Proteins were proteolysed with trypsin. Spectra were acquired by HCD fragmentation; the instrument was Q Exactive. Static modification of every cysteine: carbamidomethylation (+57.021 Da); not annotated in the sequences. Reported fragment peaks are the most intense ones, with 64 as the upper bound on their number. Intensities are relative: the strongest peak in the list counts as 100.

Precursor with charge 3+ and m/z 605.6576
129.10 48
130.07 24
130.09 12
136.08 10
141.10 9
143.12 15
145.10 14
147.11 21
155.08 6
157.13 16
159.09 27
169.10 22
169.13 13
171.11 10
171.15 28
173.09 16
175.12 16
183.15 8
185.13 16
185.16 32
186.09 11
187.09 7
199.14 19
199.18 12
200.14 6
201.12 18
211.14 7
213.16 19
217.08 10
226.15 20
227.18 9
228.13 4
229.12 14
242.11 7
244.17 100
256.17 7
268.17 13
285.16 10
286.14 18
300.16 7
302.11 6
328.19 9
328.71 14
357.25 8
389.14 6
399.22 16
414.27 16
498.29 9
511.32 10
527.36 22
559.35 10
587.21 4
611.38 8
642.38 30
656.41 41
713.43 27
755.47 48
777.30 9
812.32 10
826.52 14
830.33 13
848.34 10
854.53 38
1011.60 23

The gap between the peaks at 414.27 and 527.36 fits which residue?
The difference is 113.09, which corresponds to leucine or isoleucine (L/I), residue mass 113.08.

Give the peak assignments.
y1+ +K: 147.11
y2+ +P: 244.17
y3+ +L: 357.25
y4+ +G: 414.27
y5+ +L: 527.36
y6+ +D: 642.38
y7+ +L: 755.47
y8+ +V: 854.53
b2+ +AT: 173.09
b7+: 777.30
b8+ +A: 848.34
y1-H2O+: 129.10
y1-NH3+: 130.09
y2-H2O+: 226.15
b2-H2O+: 155.08
b3-H2O+: 242.11
b8-H2O+: 830.33
a2+: 145.10
GLP internal: 268.17
DLG internal: 286.14
DAI internal: 300.16
VLD internal: 328.19
SWD internal: 389.14
DAIV internal: 399.22
immonium W: 159.09

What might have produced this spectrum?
{"ATSESWDAIVLDLGLPK": "99%"}

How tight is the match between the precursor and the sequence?
The error is +2.6 ppm, given a calculated m/z of 605.6560.

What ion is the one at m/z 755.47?
The m/z 755.47 peak is y7+, meaning the last 7 residues (LDLGLPK), charge 1+.

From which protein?
Transcriptional regulator (VSAL_I1979, B6EH82), residues 40 to 56.